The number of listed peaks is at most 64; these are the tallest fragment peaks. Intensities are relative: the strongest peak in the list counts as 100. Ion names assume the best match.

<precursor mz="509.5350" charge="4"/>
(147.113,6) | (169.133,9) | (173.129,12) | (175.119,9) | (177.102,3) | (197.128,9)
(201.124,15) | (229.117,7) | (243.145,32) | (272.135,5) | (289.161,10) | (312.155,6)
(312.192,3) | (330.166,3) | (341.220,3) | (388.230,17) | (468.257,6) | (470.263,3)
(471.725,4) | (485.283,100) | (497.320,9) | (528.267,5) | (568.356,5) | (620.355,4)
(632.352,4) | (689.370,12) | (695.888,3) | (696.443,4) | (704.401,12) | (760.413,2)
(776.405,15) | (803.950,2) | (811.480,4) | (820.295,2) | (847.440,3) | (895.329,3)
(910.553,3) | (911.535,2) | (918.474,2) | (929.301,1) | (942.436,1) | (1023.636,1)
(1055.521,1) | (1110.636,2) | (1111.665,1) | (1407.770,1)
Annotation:
ion	m/z
y1	175.12
a2	201.12
b2	229.12
b3-H2O	312.16
b3	330.17
y4	497.32
y5	568.36
y11²⁺	620.36
y13-NH3²⁺	695.89
y6	696.44
y13²⁺	704.40
y15²⁺	803.95
y7	811.48
y8	910.55
y9	1023.64
Peptide: VETVAQPAESLVDKAPKPR [secure, 99%]
PTMs: none; Calculated monoisotopic mass: 2034.1110 Da; Intensity explained: 24%; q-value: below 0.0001; From protein: MKIAA3013 protein (Scaf11, Q6ZPE9); Protein positions: 822-840; Species: Mus musculus; Neutral mass: 2034.111 Da

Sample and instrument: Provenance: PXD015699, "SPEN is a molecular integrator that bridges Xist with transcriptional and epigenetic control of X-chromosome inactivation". Sample: Mus musculus. The protein sample was treated with trypsin for digestion. Fragmentation by HCD; spectra measured on Q Exactive HF-X.